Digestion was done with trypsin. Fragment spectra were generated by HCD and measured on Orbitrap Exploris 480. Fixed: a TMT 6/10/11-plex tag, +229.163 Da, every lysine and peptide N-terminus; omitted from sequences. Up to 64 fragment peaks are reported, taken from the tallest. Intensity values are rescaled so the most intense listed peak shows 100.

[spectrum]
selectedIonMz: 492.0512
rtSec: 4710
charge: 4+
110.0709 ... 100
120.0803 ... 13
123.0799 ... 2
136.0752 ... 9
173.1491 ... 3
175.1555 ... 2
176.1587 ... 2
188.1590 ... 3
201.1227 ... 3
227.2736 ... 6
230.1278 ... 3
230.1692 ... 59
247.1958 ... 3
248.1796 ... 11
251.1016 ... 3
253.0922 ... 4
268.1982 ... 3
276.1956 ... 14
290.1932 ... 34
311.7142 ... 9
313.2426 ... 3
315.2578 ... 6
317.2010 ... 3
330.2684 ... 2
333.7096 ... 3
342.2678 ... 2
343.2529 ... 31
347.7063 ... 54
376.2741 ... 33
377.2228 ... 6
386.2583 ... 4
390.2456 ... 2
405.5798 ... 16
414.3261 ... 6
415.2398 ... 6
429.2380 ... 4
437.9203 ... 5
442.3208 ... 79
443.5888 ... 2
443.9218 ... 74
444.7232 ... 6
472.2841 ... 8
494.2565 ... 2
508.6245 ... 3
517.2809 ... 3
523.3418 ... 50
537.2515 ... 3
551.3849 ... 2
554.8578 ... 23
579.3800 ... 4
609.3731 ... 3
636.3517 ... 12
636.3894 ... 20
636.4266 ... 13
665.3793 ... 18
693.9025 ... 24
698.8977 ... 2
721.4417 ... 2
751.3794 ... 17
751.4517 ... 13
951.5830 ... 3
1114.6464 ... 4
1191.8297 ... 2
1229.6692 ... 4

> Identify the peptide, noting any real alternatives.
IVHDYKDIFK
Match confidence: 99%

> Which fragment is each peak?
376.2741 [y1]; 523.3418 [y2]; 636.4266 [y3]; 751.4517 [y4]; 554.8578 [y5^2+]; 636.3894 [y6^2+]; 693.9025 [y7^2+]; 508.6245 [y8^3+]; 343.2529 [b1]; 442.3208 [b2]; 579.3800 [b3]; 290.1932 [b3^2+]; 347.7063 [b4^2+]; 429.2380 [b5^2+]; 405.5798 [b6^3+]; 665.3793 [b7^2+]; 443.9218 [b7^3+]; 315.2578 [a1]; 414.3261 [a2]; 551.3849 [a3]; 253.0922 [int. HD]; 636.3517 [int. DYK]; 751.3794 [int. DYKD]; 110.0709 [Imm-H]; 120.0803 [Imm-F]; 136.0752 [Imm-Y]; 230.1692 [cleaved tag]

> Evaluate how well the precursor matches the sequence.
We calculate m/z 492.0499, so the error is +2.7 ppm.

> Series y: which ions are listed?
y1, y2, y3, y4, y5, y6, y7 and y8.